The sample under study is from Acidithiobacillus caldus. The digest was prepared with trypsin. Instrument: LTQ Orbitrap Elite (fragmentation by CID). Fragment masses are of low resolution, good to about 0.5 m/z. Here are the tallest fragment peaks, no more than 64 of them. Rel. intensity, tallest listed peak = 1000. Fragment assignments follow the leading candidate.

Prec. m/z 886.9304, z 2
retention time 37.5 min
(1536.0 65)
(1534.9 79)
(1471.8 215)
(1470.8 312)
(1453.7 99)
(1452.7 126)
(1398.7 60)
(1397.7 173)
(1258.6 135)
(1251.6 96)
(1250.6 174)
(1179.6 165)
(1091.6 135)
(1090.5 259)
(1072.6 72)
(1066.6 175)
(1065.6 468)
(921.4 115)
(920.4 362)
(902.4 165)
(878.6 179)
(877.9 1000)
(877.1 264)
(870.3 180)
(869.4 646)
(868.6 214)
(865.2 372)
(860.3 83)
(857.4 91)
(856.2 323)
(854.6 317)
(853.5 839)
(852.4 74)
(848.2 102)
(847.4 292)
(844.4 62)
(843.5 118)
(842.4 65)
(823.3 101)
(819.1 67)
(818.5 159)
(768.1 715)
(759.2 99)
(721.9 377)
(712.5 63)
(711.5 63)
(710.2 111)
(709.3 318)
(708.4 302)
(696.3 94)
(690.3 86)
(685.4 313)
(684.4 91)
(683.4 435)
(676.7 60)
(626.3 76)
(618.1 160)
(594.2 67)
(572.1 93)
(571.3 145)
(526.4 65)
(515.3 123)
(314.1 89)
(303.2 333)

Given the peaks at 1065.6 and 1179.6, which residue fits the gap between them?
The spacing of 114.0 matches asparagine (N), whose residue mass is 114.0.

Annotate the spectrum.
{"y2": 303.2, "y4": 515.3, "y6": 683.4, "y6 isotope": 684.4, "b6-H2O": 690.3, "b6": 708.4, "y14++": 768.1, "y15++": 818.5, "y8": 853.5, "y8 isotope": 854.6, "precursor-H2O++": 877.9, "b8-H2O": 902.4, "b8": 920.4, "b8 isotope": 921.4, "y10": 1065.6, "y10 isotope": 1066.6, "b10-H2O": 1072.6, "b10": 1090.5, "b10 isotope": 1091.6, "y11": 1179.6, "y12": 1250.6, "y12 isotope": 1251.6, "b12": 1258.6, "y13": 1397.7, "y13 isotope": 1398.7, "b14-H2O": 1452.7, "b14": 1470.8, "b14 isotope": 1471.8, "y14": 1534.9, "y14 isotope": 1536.0}

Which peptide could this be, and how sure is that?
HTHFANPDGLPAPDQR
Match confidence: 99%
Lower-ranked matches: none found

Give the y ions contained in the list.
y2, y4, y6, y8, y10, y11, y12, y13, y14 and y15.

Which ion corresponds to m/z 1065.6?
m/z 1065.6 represents y10, namely the last 10 residues (PDGLPAPDQR), charge 1+.

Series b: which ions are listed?
b6, b8, b10, b12 and b14.

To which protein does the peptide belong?
serine-type D-Ala-D-Ala carboxypeptidase (BAE30_04520, A0A1E7YZ02), residues 164 to 179; it is shared, with other genes numbering 1.